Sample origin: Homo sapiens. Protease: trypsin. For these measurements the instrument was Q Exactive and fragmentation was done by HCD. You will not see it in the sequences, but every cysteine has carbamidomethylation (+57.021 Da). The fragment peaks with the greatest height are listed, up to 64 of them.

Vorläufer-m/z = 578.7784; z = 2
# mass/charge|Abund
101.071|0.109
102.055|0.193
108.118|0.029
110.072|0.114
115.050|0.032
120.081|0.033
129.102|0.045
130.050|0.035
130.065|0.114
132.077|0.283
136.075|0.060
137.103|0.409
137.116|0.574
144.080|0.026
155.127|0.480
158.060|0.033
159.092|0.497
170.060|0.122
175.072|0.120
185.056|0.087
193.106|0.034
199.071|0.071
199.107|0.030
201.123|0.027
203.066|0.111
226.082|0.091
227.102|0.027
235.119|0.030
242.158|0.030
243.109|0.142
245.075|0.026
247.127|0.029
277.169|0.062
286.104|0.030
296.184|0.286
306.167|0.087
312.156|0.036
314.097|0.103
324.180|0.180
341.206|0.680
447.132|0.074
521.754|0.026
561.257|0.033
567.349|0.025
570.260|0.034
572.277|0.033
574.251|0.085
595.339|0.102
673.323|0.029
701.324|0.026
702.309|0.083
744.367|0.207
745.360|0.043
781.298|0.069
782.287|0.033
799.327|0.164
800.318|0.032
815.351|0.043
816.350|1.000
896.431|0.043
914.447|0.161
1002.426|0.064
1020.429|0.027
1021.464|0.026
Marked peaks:
y1 155.127
y2 341.206
y6 914.447
y7 2+ 521.754
b2 243.109
b4 572.277
b5 701.324
b6 816.350
b7 1002.426
y1-H2O 137.116
y2-NH3 324.180
y6-H2O 896.431
b2-NH3 226.082
b6-NH3 799.327
precursor-NH3 2+ 570.260
int ED 245.075
int YR[+10.0083]ED 574.251
Imm-Q 101.071
Imm-E 102.055
Imm-Y 136.075
Imm-W 159.092
Likeliest peptide: NQYR[+10.0083]EDWK[+8.0142] [near certain, 99%]
Formula: C38[13C]12H71N9[15N]6O16 | Precursor error: -0.5 ppm | Bond coverage: 6 of 7 | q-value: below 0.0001 | Organism: Homo sapiens